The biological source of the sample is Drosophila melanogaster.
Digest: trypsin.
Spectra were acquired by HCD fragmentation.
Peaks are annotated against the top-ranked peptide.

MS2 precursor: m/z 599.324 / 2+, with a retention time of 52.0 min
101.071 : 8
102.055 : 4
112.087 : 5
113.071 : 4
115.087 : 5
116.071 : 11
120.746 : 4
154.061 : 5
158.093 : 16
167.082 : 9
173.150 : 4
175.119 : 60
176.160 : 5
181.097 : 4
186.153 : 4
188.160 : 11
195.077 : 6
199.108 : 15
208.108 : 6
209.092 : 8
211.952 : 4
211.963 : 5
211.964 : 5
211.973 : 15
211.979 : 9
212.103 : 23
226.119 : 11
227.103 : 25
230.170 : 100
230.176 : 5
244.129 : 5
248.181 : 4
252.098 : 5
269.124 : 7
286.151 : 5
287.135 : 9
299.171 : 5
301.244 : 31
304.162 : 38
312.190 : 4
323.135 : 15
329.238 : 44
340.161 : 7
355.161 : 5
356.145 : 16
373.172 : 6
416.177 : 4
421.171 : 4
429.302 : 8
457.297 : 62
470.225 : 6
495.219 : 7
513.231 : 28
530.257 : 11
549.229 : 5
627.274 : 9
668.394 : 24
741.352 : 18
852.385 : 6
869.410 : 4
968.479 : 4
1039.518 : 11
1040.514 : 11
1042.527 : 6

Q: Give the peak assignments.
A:
230.170  cleaved tag
457.297  b2
175.119  y1
329.238  b1
304.162  y2
301.244  a1
513.231  y4-NH3
227.103  internal-PE
668.394  b4
212.103  internal-PN
741.352  y6
356.145  internal-PEE
158.093  y1-NH3
199.108  internal-PE-CO
530.257  y4
226.119  internal-QP
287.135  y2-NH3
627.274  y5-NH3
101.071  immonium Q
209.092  internal-PE-H2O
429.302  a2
340.161  internal-QPN
852.385  y7-NH3
286.151  y2-H2O
112.087  immonium R-NH3
869.410  y7
102.055  immonium E
416.177  y3-NH3

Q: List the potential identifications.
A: (+229.16)-VQPNPEER [99%]